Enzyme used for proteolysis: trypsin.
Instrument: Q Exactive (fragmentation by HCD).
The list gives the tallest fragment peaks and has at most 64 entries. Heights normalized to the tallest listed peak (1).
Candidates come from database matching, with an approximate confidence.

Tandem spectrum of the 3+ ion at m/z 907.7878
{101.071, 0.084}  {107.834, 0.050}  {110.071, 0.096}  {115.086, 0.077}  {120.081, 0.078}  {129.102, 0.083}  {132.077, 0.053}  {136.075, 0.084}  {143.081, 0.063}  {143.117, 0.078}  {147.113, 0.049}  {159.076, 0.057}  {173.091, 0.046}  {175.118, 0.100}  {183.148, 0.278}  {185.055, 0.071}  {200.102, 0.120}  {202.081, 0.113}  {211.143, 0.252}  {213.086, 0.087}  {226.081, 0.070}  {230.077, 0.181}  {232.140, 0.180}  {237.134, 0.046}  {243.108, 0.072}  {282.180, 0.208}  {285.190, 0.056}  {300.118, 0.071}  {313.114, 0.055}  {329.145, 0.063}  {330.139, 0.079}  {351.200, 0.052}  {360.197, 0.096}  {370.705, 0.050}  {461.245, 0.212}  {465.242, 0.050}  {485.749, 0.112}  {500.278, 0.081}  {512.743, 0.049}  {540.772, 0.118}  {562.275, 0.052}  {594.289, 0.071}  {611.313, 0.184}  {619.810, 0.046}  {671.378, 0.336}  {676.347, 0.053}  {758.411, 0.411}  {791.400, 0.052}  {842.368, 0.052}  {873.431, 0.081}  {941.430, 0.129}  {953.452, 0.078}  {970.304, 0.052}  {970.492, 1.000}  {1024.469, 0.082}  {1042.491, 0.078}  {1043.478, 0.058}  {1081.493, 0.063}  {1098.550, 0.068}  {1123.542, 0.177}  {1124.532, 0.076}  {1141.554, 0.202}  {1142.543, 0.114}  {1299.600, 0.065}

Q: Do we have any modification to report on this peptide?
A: No reportable modification.

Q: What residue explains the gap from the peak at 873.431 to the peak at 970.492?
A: Gap 97.061: proline (P), residue mass 97.053.

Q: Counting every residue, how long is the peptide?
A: The peptide has 26 residues.

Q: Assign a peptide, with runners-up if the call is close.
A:
  AAGLNDYHVTVPLASNQPDSPLTQGR 0.99

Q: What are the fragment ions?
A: 101.071 [immonium Q] | 110.071 [immonium H] | 115.086 [a(2)] | 136.075 [immonium Y] | 143.081 [b(2)] | 159.076 [int AS] | 175.118 [y(1)] | 183.148 [int PL-CO] | 200.102 [b(3)] | 202.081 [int SN] | 211.143 [int PL] | 213.086 [int PD] | 230.077 [int ND] | 232.140 [y(2)] | 237.134 [int HV] | 243.108 [int NQ] | 282.180 [int PLA] | 300.118 [int PDS] | 330.139 [int SNQ] | 360.197 [y(3)] | 370.705 [y(7)-H2O^2] | 461.245 [y(4)] | 485.749 [y(9)^2] | 512.743 [b(10)-H2O^2] | 540.772 [y(10)-H2O^2] | 562.275 [b(11)-H2O^2] | 611.313 [int PLASNQ] | 619.810 [b(12)^2] | 671.378 [y(6)] | 676.347 [b(13)^2] | 758.411 [y(7)] | 842.368 [b(8)] | 873.431 [y(8)] | 953.452 [y(9)-NH3] | 970.492 [y(9)] | 1024.469 [b(10)-H2O] | 1042.491 [b(10)] | 1098.550 [y(10)] | 1123.542 [b(11)-H2O] | 1124.532 [b(11)-NH3] | 1141.554 [b(11)]

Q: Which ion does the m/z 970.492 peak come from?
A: The m/z 970.492 peak is y(9), meaning the last 9 residues (PDSPLTQGR), charge 1+.

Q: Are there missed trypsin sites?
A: It has none.

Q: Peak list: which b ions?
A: b2, b3, b8, b10, b11, b12 and b13.